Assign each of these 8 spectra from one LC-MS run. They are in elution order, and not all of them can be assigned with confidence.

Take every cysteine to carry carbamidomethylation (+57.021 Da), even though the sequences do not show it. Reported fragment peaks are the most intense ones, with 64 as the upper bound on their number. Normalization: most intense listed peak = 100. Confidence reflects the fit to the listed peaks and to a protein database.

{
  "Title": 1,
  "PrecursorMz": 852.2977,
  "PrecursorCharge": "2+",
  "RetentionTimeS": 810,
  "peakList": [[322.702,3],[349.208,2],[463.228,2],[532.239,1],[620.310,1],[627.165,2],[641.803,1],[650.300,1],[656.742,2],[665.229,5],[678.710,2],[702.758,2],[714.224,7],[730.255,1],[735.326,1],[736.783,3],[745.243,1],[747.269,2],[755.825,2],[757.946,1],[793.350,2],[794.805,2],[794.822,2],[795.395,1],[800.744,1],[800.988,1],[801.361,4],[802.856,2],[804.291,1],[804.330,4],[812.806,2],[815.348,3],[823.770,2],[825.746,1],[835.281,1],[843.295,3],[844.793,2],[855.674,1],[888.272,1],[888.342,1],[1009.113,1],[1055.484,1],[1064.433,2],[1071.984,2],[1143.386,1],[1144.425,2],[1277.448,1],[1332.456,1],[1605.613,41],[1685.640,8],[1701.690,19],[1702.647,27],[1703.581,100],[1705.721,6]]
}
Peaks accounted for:
mz,ion
620.310,y5
735.326,y6
678.710,y11++
714.224,y12++
745.243,b6
1143.386,y10-H3PO4
665.229,y12-H3PO4++
532.239,b5-H3PO4
843.295,p-H2O++
1703.581,p
Leading candidate: LYADS(+79.97)DS(+79.97)GDDSDKR
Certainty: fairly confident, 85%
Calculated monoisotopic mass: 1702.5761 Da
Precursor mass error: +2.8 ppm
Organism: Homo sapiens

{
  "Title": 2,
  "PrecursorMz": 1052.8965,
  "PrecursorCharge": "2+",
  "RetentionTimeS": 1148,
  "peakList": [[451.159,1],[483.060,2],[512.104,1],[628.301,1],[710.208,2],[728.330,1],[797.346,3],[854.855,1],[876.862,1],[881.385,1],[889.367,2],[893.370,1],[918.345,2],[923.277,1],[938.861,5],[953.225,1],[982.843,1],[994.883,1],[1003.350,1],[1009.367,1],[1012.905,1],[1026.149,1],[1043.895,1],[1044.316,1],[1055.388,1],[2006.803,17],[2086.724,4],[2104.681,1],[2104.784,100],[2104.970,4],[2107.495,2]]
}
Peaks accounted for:
mz,ion
797.346,y13++
854.855,y14++
512.104,b4
710.208,b6
953.225,b7
628.301,y5-NH3
889.367,y15-H3PO4++
1043.895,p-H2O++
2104.784,p
Leading candidate: NDS(+79.97)DPTY(+79.97)GQQGHPNTWK
Certainty: fairly confident, 85%
Calculated monoisotopic mass: 2103.7725 Da
Precursor mass error: +2.8 ppm
Organism: Homo sapiens

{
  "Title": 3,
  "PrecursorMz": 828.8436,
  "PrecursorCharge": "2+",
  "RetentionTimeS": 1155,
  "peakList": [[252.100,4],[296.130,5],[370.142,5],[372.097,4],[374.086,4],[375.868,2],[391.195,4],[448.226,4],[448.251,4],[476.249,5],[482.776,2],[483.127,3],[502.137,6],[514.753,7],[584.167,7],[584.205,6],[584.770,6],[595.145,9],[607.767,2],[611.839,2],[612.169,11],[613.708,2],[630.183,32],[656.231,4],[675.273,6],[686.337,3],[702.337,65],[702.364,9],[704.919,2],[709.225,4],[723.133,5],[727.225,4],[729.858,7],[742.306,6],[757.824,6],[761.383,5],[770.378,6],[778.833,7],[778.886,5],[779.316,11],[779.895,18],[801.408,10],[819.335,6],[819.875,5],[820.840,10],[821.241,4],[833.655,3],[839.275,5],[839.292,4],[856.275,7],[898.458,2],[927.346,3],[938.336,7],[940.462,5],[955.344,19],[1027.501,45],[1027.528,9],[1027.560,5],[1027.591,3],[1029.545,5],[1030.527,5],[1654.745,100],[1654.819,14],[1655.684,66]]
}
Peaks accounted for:
mz,ion
476.249,y4
702.337,y6
801.408,y7
1027.501,y9
630.183,b4
727.225,b5
856.275,b6
955.344,b7
483.127,b3-H2O
612.169,b4-H2O
709.225,b5-H2O
938.336,b7-NH3
927.346,a7
Leading candidate: EY(+79.97)QEPEVPESNQK
Certainty: fairly confident, 90%
Calculated monoisotopic mass: 1655.6716 Da
Precursor mass error: +0.6 ppm
Organism: Homo sapiens

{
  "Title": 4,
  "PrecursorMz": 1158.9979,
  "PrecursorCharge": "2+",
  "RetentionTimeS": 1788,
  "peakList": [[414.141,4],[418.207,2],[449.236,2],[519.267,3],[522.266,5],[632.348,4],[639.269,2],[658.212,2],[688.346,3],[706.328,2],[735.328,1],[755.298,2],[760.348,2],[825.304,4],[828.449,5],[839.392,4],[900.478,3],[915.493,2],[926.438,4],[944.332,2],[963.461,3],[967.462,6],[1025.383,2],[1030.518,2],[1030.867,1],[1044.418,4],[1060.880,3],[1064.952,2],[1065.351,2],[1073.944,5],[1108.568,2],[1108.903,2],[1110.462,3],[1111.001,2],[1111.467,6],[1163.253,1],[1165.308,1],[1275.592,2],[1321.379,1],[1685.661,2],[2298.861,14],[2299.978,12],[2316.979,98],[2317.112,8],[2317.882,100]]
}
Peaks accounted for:
mz,ion
418.207,y3
632.348,y5
828.449,y7
915.493,y8
1030.518,y9
1073.944,y18++
414.141,b3
658.212,b5
944.332,b8
1685.661,b15
1064.952,y18-H2O++
1025.383,b9-H2O
2316.979,p
Leading candidate: AVY(+79.97)DEQGTVDEDSPVLTQDR
Certainty: fairly confident, 90%
Calculated monoisotopic mass: 2315.9795 Da
Precursor mass error: +0.8 ppm
Organism: Homo sapiens

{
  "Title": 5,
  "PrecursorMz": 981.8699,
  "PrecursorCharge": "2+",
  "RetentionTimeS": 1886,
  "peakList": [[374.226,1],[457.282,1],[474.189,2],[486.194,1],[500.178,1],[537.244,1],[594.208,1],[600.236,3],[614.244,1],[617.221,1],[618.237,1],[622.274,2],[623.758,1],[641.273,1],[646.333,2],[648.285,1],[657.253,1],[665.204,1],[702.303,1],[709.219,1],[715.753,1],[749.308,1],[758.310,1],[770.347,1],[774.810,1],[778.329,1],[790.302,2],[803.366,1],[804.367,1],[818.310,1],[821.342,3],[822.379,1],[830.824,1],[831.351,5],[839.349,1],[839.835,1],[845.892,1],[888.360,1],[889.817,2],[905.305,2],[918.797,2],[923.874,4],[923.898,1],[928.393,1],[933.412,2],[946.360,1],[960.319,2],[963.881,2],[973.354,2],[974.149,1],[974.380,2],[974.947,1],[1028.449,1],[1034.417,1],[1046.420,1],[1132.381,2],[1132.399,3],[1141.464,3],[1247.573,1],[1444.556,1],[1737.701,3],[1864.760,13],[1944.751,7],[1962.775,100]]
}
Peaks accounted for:
mz,ion
648.285,y5
1132.381,y9
617.221,y10++
889.817,y14++
831.351,b7
888.360,b8
1034.417,y9-H3PO4
973.354,p-NH3++
Leading candidate: LAEDDWTGMES(+79.97)EEENK
Certainty: fairly confident, 90%
Calculated monoisotopic mass: 1961.7238 Da
Precursor mass error: +0.7 ppm
Organism: Homo sapiens

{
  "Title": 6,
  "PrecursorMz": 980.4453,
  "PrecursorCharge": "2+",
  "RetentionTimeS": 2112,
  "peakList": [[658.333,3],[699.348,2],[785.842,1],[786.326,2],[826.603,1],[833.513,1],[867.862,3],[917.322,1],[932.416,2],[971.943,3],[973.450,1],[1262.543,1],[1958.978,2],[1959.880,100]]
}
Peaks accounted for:
mz,ion
699.348,y5
785.842,y12++
658.333,b5
971.943,p-NH3++
1959.880,p
Leading candidate: IIYHMDEEETPY(+79.97)LVK
Certainty: tentative, 55%

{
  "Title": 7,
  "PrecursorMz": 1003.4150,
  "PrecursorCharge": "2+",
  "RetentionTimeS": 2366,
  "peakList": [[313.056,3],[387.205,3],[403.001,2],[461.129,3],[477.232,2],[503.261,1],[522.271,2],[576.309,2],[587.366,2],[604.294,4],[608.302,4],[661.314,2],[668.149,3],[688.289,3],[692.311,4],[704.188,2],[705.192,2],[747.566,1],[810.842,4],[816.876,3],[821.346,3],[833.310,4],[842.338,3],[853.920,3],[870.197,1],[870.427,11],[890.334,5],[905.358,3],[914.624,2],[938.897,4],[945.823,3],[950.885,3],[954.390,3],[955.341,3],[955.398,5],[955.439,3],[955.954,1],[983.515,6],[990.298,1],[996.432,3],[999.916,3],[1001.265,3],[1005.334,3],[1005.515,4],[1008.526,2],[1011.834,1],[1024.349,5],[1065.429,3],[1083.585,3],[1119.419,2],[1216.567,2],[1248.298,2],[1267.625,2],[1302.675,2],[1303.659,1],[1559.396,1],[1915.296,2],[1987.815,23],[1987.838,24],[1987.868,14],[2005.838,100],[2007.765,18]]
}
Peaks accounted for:
mz,ion
522.271,y4
870.427,y7
983.515,y8
1302.675,y11
816.876,y13++
938.897,y15++
704.188,b5
1005.334,b8-H2O
2005.838,p
Leading candidate: EDESY(+79.97)GYVLPNHMMLK
Certainty: fairly confident, 85%
Alternative assignments: EDES(+79.97)YGYVLPNHMMLK (doubtful, 5%)
The fragments leave the site open.
Calculated monoisotopic mass: 2004.8363 Da
Precursor mass error: -10.4 ppm
Organism: Homo sapiens

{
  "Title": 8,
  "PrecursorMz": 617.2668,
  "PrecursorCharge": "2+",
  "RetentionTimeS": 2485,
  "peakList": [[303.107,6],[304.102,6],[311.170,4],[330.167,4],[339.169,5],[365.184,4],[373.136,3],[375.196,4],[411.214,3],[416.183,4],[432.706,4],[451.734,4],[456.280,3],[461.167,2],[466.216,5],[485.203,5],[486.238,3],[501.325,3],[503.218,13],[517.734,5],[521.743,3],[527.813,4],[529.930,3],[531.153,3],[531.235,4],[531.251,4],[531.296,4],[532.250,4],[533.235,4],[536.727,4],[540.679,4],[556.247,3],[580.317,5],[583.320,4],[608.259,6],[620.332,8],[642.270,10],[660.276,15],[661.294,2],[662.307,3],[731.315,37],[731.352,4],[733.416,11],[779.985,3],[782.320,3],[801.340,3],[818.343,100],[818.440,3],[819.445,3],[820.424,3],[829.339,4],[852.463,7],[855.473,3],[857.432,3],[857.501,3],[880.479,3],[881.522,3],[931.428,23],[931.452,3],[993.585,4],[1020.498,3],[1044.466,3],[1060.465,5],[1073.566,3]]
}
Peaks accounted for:
mz,ion
531.235,y3
660.276,y4
731.315,y5
818.343,y6
931.428,y7
466.216,y7++
1060.465,y8
303.107,b2
416.183,b3
503.218,b4
642.270,y4-H2O
521.743,y8-H2O++
485.203,b4-H2O
556.247,b5-H2O
608.259,p-H2O++
330.167,ELS internal
531.153,SAEY(+79.97) internal
Leading candidate: (+42.01)-MELSAEY(+79.97)LR
Certainty: confident, 99%
Calculated monoisotopic mass: 1232.5148 Da
Precursor mass error: +3.4 ppm
Organism: Homo sapiens

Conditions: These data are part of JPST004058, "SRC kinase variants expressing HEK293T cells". Organism(s): Homo sapiens. The sample: strain: HEK293T; material: cell lysate; extract: TiO2 phosphopeptide enrichment. enzyme=trypsin.